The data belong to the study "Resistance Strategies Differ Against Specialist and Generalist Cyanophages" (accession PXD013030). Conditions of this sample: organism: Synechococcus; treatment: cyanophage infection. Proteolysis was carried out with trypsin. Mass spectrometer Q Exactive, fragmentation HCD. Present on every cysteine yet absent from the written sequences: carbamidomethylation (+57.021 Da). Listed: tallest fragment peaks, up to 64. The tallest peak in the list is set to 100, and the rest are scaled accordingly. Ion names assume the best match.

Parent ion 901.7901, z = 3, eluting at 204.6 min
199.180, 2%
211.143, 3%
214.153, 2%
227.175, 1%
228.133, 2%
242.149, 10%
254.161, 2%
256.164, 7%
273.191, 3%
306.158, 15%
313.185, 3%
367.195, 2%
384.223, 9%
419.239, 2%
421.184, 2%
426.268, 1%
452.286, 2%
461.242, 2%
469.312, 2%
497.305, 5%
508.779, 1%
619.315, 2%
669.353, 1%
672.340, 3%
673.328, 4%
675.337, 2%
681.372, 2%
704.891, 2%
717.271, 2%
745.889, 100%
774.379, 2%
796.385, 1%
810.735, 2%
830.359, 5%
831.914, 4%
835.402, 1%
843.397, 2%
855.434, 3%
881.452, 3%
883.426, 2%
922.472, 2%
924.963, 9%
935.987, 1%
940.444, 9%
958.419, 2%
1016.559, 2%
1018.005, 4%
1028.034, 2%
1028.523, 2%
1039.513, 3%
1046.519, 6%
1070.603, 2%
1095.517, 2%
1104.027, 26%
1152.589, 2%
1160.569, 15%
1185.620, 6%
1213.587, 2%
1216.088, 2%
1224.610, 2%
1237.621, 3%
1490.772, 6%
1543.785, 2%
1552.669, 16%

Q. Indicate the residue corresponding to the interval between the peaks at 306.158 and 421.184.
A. Observed 115.026, residue mass 115.027, matched to aspartate (D).

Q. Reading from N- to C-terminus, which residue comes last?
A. Arginine (R)

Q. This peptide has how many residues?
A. Length: 25 residues.

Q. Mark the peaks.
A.
211.14  PL internal
214.15  LQ-CO internal
242.15  LQ internal
254.16  PR internal
256.16  b(3)
306.16  y(2)
313.19  ALQ internal
367.20  b(4)-NH3
384.22  b(4)
421.18  y(3)
426.27  ALQL internal
469.31  a(5)
497.31  b(5)
619.32  y(11)++
669.35  b(7)
745.89  y(13)++
831.91  y(15)++
843.40  y(7)
855.43  b(8)
881.45  y(16)++
922.47  b(18)-NH3++
924.96  y(17)++
1018.01  y(18)++
1046.52  y(19)++
1095.52  y(20)-NH3++
1104.03  y(20)++
1160.57  y(21)++
1213.59  b(12)
1216.09  y(22)-NH3++
1224.61  y(22)++
1237.62  y(11)
1490.77  y(13)

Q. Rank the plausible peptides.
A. AALQLN[+0.9840]GWSVGDPRPPLSPLPDDMR
Confidence in the match: 99%

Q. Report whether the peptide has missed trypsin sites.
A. None present.